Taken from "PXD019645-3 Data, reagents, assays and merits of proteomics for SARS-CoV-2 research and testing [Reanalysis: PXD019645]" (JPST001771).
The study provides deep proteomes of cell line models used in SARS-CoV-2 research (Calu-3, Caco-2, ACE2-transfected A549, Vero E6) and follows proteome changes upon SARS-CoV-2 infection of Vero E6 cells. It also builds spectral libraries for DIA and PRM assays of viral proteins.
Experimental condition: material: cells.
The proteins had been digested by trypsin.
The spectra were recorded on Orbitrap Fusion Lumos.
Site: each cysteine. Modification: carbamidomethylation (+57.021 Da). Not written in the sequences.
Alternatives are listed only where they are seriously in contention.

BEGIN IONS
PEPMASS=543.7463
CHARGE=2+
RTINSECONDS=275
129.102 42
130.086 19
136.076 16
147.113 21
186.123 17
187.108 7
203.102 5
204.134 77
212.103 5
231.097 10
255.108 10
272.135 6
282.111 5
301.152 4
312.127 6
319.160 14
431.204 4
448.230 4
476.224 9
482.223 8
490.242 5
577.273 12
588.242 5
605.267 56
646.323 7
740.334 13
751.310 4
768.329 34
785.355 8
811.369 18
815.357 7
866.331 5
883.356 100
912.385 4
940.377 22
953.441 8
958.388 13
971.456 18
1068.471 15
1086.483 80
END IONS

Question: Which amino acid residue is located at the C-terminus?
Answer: Lysine (K).

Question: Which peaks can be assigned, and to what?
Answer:
147.113 y1
204.134 y2
319.160 y3
482.223 y4
815.357 y7
971.456 y8
272.135 b2
476.224 b4
605.267 b5
768.329 b6
883.356 b7
940.377 b8
129.102 y1-18
130.086 y1-17
186.123 y2-18
187.108 y2-17
301.152 y3-18
953.441 y8-18
255.108 b2-17
312.127 b3-17
588.242 b5-17
751.310 b6-17
866.331 b7-17
448.230 a4
577.273 a5
740.334 a6
912.385 a8
1086.483 precursor
490.242 int RGFE
136.076 Imm-Y

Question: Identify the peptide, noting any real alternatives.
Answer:
1) DRGFEYDGK [99%]

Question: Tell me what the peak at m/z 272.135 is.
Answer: Ion: b2. m/z: 272.135. Corresponds to the first 2 residues (DR), charge 1+.